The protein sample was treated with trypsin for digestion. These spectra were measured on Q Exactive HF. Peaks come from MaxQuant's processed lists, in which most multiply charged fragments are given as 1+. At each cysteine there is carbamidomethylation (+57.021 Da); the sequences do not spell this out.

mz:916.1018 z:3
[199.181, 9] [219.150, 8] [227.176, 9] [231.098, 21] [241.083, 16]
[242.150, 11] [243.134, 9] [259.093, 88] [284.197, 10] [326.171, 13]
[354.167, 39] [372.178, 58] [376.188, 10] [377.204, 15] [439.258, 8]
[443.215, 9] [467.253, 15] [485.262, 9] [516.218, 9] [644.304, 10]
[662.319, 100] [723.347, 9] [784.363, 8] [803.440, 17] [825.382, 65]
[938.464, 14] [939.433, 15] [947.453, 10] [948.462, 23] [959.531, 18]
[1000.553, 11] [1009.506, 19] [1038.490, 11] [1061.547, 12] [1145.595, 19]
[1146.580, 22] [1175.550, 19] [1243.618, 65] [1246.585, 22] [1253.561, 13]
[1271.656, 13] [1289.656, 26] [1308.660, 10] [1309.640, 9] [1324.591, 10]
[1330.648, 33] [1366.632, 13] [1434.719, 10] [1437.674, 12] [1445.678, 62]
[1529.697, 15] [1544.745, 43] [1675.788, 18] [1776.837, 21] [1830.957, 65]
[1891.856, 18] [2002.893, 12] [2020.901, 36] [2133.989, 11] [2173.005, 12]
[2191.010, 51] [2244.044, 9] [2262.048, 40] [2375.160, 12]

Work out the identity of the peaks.
  199.181 internal LL-CO
  227.176 internal LL
  231.098 a2
  241.083 b2-H2O
  242.150 internal LAG
  243.134 internal EL
  259.093 b2
  354.167 b3-H2O
  372.178 b3
  377.204 y3
  467.253 b4-H2O
  485.262 b4
  644.304 y6-H2O
  662.319 y6
  723.347 y13²⁺
  825.382 y7
  938.464 y8
  1009.506 y9
  1243.618 y11
  1330.648 y12
  1445.678 y13
  1544.745 y14
  1675.788 y15
  1776.837 y16
  1891.856 y17
  2002.893 y18-H2O
  2020.901 y18
  2133.989 y19
  2173.005 y20-H2O
  2191.010 y20
  2244.044 y21-H2O
  2262.048 y21

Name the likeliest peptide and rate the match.
EELLAGLEDTMVDSPHAIYPGMTEK
Match confidence: 99%

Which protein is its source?
NADH-quinone oxidoreductase subunit I (nqo7, A0ABY3Z3C6), residues 135 to 159.

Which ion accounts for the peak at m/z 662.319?
m/z 662.319 = y6; the last 6 residues (PGMTEK), charge 1+.

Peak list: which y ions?
y3, y6, y7, y8, y9, y11, y12, y13, y14, y15, y16, y17, y18, y19, y20 and y21.